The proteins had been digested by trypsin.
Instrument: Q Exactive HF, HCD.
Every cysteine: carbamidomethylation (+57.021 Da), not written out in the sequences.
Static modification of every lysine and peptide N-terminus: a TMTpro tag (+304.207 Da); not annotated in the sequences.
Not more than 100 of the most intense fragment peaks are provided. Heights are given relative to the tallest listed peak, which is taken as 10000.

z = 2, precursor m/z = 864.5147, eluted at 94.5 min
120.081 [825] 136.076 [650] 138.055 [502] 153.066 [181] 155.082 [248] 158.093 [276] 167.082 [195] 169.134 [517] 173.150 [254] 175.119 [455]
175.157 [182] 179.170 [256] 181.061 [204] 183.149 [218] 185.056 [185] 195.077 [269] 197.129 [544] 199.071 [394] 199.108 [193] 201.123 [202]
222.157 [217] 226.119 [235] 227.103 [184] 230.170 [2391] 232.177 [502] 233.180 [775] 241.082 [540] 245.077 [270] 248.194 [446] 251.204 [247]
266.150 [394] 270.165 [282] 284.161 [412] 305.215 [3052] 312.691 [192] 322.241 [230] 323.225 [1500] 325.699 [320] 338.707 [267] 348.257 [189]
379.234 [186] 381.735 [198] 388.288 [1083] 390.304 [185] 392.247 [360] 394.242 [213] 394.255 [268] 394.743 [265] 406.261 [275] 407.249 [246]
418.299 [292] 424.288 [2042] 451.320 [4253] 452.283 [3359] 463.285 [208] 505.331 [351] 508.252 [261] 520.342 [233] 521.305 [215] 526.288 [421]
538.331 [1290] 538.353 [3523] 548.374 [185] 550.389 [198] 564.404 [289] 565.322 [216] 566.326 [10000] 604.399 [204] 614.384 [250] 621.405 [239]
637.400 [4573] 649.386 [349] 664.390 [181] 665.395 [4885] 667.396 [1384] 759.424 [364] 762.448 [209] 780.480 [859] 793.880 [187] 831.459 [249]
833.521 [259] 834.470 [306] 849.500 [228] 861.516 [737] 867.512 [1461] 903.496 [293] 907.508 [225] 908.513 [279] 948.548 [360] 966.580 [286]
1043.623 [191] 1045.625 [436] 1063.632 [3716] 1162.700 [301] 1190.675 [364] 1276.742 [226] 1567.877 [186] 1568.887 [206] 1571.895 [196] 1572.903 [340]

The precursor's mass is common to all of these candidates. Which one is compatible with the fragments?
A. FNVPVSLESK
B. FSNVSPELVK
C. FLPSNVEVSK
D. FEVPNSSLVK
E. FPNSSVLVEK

Choice A (FNVPVSLESK). The counts of b and y ions that match are 16 for A, 5 for B, 5 for C, 4 for D and 3 for E.

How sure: secure, 99%
Ion assignments: y1 = 451.320, y2 = 538.353, y3 = 667.396, y4 = 780.480, y5 = 867.512, y6 = 966.580, y7 = 1063.632, y8 = 1162.700, y9 = 1276.742, b1 = 452.283, b2 = 566.326, b3 = 665.395, b4 = 762.448, b5 = 861.516, b6 = 948.548, b8 = 1190.675, y2-H2O = 520.342, y3-H2O = 649.386, y5-H2O = 849.500, y7-H2O = 1045.625, b7-H2O = 1043.623, a1 = 424.288, a2 = 538.331, a3 = 637.400, a5 = 833.521, int. VP-CO = 169.134, int. VP = 197.129, int. SL = 201.123, int. PVS-H2O = 266.150, int. PVS = 284.161, int. PVSLE = 526.288, immonium F = 120.081, tag ion = 305.215